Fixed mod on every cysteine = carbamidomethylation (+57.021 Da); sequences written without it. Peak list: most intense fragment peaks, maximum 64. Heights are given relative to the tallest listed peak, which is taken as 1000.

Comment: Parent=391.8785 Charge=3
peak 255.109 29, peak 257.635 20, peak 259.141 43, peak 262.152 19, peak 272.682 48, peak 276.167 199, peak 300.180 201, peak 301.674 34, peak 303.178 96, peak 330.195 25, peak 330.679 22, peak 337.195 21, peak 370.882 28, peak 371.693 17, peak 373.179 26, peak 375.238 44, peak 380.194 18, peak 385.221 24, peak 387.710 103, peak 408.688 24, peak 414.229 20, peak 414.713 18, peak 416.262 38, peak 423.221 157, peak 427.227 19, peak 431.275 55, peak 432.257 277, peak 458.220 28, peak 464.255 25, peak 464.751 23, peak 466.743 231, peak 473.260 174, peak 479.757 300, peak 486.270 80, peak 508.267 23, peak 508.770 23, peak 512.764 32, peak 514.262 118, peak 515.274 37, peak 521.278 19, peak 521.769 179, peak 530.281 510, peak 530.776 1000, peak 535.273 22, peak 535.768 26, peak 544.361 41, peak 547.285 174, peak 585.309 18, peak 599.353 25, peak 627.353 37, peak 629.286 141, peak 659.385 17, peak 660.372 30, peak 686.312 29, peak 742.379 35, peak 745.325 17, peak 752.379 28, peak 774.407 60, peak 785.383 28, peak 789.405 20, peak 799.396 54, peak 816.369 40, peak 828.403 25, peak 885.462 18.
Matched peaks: 276.167 -> y2, 375.238 -> y3, 432.257 -> y4, 547.285 -> y5, 660.372 -> y6, 789.405 -> y7, 473.260 -> y8 2+, 530.776 -> y9 2+, 385.221 -> b3, 514.262 -> b4, 257.635 -> b4 2+, 627.353 -> b5, 742.379 -> b6, 371.693 -> b6 2+, 799.396 -> b7, 259.141 -> y2-NH3, 464.255 -> y8-H2O 2+, 464.751 -> y8-NH3 2+, 521.769 -> y9-H2O 2+, 486.270 -> a4, 599.353 -> a5
Best candidate: IDRELDGVTR (99%)
Molecular formula: C48H84N16O18; Monoisotopic mass: 1172.6149 Da; Explained intensity: 49%; Backbone bonds with an ion: 8 of 9; Source protein: [acyl-carrier-protein] S-malonyltransferase (fabD, Q1D5F1); Observed mass: 1172.614 Da; Residues the ladder does not order: T9-R10

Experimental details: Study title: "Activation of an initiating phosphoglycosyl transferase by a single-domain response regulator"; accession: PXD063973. Origin (species): Myxococcus xanthus DK 1622. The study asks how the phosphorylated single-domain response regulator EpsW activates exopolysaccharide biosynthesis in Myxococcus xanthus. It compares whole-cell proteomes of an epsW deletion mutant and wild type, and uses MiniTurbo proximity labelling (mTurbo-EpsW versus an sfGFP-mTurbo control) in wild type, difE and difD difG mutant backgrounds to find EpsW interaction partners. Sample details: strain: DK1622 background; material: cells. The digest was prepared with trypsin. MS/MS on Orbitrap Exploris 480, fragmentation by HCD.